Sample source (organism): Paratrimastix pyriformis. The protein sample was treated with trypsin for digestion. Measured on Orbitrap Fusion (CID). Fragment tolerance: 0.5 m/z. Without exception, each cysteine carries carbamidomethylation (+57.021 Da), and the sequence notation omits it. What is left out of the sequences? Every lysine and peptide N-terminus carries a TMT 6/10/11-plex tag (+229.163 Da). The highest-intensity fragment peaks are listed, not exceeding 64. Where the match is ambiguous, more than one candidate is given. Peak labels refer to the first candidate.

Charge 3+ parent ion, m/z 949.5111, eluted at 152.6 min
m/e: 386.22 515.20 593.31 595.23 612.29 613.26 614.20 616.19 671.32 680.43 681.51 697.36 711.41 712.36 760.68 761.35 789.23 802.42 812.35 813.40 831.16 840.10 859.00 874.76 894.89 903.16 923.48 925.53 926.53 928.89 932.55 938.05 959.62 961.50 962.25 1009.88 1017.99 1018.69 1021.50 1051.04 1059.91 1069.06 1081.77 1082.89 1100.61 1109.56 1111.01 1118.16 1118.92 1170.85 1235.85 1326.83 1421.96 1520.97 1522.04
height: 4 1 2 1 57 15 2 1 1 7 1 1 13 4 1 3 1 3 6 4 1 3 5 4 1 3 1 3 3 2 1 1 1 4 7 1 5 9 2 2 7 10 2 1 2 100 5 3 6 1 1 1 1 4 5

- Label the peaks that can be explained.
    386.22 y(4)
  612.29 y(6)
  711.41 y(7)
  812.35 y(8)
  925.53 y(9)
  1081.77 y(11)
  680.43 b(4)
  1520.97 b(12)
  840.10 b(14)²⁺
  961.50 b(17)²⁺
  1017.99 b(18)²⁺
  1069.06 b(19)²⁺
  1118.16 b(20)²⁺
  903.16 b(16)-H2O²⁺
  1109.56 b(20)-H2O²⁺
  613.26 y(6) 13C
  681.51 b(4) 13C
  712.36 y(7) 13C
  813.40 y(8) 13C
  1082.89 y(11) 13C
  1522.04 b(12) 13C

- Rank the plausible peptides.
  YSLSPPFTLDAVGTSGVITVPEGPGR
Conf.: very high
Alternative assignments: none found

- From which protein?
  Vacuolar protein sorting-associated protein 13a (PAPYR_9288, A0ABQ8UEC9), residues 1385 to 1410.

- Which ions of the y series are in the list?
  y4, y6, y7, y8, y9 and y11.

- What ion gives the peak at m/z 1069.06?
  That's b(19)²⁺ at m/z 1069.06, in other words the first 19 residues (YSLSPPFTLDAVGTSGVIT), charge 2+.